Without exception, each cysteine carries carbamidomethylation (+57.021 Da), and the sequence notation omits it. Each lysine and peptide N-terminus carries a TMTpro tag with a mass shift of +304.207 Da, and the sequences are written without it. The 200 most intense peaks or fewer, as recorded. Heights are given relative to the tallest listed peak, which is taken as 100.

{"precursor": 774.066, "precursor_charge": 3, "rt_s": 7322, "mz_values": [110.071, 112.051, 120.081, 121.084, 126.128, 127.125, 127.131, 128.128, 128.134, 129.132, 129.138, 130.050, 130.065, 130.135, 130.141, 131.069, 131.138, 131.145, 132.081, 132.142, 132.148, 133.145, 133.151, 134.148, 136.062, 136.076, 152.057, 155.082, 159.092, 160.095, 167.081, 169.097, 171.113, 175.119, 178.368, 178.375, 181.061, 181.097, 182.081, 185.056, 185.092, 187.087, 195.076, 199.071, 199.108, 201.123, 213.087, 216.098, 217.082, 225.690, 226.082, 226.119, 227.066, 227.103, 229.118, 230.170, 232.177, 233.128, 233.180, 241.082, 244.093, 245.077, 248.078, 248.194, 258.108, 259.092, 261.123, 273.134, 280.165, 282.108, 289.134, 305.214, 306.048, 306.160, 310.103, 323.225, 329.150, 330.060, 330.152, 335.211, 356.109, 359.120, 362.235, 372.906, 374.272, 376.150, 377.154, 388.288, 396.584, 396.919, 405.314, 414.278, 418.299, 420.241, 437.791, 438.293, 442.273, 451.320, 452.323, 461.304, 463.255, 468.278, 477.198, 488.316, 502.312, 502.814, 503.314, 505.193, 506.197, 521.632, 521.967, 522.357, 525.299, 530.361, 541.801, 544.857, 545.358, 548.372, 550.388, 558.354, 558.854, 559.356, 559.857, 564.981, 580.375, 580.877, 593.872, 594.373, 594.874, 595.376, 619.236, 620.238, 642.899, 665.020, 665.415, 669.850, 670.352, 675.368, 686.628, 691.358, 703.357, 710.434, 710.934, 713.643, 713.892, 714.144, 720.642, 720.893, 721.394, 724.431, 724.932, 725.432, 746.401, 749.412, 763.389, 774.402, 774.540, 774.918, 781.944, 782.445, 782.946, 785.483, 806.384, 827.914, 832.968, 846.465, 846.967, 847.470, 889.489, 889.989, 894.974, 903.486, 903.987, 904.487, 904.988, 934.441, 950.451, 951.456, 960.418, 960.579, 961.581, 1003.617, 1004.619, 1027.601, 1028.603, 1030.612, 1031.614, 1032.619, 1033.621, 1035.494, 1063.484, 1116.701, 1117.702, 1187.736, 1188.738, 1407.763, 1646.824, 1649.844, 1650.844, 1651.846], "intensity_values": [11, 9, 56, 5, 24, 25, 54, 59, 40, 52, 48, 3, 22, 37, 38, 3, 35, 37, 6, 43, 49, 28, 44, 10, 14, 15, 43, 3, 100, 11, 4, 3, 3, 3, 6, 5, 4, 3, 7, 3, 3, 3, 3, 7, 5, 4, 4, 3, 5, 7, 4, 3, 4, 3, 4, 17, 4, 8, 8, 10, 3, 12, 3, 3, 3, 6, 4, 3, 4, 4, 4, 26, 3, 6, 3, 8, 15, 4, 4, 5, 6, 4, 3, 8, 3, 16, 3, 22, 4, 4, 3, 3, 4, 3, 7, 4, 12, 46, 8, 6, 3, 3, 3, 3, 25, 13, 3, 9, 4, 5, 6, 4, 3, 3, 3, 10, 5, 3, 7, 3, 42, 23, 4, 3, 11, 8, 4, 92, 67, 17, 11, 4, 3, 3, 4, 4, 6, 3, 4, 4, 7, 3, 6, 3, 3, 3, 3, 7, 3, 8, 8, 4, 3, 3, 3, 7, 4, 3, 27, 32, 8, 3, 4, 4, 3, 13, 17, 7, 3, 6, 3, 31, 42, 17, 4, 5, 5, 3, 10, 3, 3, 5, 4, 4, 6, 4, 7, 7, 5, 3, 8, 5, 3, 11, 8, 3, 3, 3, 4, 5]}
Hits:
1. HKELAPYDENWFY: 0.99
Mods: only the fixed ones | Monoisotopic mass: 2319.1821 Da | Explained intensity: 69% | Bond coverage: 12 of 12 | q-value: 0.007 | Protein match: Small ribosomal subunit protein eS19 (Rps19, Q9CZX8) | Position in protein: 42-54 | Observed mass: 2319.176 Da | Cleavage: one end was not made by the enzyme | Stretches of unproven order: none
Peak assignments:
110.071 → imm H
120.081 → imm F
121.084 → imm F+i
126.128 → reporter
127.125 → reporter
127.131 → reporter
128.128 → reporter
128.134 → reporter
129.132 → reporter
129.138 → reporter
130.135 → reporter
130.141 → reporter
131.138 → reporter
131.145 → reporter
132.142 → reporter
132.148 → reporter
133.145 → reporter
133.151 → reporter
134.148 → reporter
136.076 → imm Y
159.092 → imm W
160.095 → imm W+i
169.097 → internal AP
182.081 → y1
216.098 → internal EN-CO
217.082 → internal DE-CO
226.082 → internal EN-H2O
227.066 → internal DE-H2O
233.128 → internal PY-CO
244.093 → internal EN
245.077 → internal DE
261.123 → internal PY
305.214 → cleaved tag
329.150 → y2
330.152 → y2+i
359.120 → internal DEN
376.150 → internal PYD
377.154 → internal PYD+i
414.278 → a1
437.791 → b2^2
438.293 → b2^2+i
442.273 → b1
502.312 → b3^2
502.814 → b3^2+i
503.314 → b3^2+2i
505.193 → internal PYDE
506.197 → internal PYDE+i
558.854 → b4^2
559.356 → b4^2+i
559.857 → b4^2+2i
594.373 → b5^2
594.874 → b5^2+i
595.376 → b5^2+2i
619.236 → internal PYDEN
620.238 → internal PYDEN+i
642.899 → b6^2
724.431 → b7^2
724.932 → b7^2+i
725.432 → b7^2+2i
781.944 → b8^2
782.445 → b8^2+i
782.946 → b8^2+2i
846.465 → b9^2
846.967 → b9^2+i
847.470 → b9^2+2i
894.974 → b10-NH3^2
903.486 → b10^2
903.987 → b10^2+i
904.487 → b10^2+2i
904.988 → b10^2+3i
1003.617 → b3
1004.619 → b3+i
1116.701 → b4
1117.702 → b4+i
1187.736 → b5
1188.738 → b5+i

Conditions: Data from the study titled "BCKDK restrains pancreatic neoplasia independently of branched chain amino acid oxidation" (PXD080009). The sample originates from Mus musculus. Sample details: material: pancreas tissue; extract: phosphopeptide enrichment (Fe-NTA). Digestion: trypsin. Fragmentation by HCD; spectra measured on Orbitrap Fusion Lumos.